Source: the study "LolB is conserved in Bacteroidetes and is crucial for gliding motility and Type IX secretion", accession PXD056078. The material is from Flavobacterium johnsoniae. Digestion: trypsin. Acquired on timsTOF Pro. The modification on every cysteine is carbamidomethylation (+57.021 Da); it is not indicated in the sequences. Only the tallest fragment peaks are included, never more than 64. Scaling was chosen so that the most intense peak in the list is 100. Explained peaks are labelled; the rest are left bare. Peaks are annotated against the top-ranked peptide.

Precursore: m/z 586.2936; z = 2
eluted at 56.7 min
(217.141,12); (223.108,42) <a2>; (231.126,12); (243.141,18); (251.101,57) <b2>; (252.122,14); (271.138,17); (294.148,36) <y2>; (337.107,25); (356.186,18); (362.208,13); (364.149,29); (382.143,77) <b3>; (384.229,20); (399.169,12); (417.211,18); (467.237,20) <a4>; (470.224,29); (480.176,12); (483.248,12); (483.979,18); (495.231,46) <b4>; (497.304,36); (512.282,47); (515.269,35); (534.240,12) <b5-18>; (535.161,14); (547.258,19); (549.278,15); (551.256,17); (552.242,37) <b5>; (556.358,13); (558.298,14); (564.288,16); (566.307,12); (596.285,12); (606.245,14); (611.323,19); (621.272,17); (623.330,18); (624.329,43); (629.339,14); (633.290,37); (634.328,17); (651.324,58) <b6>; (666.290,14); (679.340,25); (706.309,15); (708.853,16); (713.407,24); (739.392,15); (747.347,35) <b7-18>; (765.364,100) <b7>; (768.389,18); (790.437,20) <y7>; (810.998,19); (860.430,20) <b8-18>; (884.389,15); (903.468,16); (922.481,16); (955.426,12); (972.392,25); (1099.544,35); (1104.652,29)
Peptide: SYMLGVNLQF - 99%
Molecular formula: C54H82N12O15S
Precursor error: -1.4 ppm
Share of listed intensity explained: 36%
From protein: TonB-linked outer membrane protein, SusC/RagA family (SAMN05444388_101374, A0A1M5GE35)
Position in protein: 1040-1049
Residues whose order the peaks leave open: S1-Y2, Q9-F10